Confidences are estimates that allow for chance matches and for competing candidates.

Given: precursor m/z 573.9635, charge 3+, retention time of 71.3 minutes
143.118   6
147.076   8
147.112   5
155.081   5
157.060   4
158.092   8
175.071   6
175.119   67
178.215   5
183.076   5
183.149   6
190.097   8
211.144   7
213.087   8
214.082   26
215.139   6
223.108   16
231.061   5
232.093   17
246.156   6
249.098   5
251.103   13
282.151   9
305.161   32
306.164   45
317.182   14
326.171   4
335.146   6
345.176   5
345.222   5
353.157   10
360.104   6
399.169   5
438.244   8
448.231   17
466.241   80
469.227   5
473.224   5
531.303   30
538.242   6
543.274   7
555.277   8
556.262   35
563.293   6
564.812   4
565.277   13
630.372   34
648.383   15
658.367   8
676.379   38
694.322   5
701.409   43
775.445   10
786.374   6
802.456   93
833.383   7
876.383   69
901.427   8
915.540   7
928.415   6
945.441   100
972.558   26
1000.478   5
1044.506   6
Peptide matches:
- HGGTIPIVPT[Dehydrated]AEFQDR, 80%
Fragment matches: 175.119 = y_1, 565.277 = y_4, 694.322 = y_5, 945.441 = y_8, 473.224 = y_8 2+, 1044.506 = y_9, 353.157 = b_4, 466.241 = b_5, 563.293 = b_6, 282.151 = b_6 2+, 676.379 = b_7, 775.445 = b_8, 158.092 = y_1-NH3, 928.415 = y_8-NH3, 335.146 = b_4-H2O, 448.231 = b_5-H2O, 658.367 = b_7-H2O, 438.244 = a_5, 648.383 = a_7

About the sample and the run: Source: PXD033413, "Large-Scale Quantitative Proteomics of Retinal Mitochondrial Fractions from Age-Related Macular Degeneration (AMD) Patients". Sampled organism(s): Homo sapiens. The protein sample was treated with trypsin for digestion. The mass spectrometer used for acquisition was Orbitrap Fusion Lumos.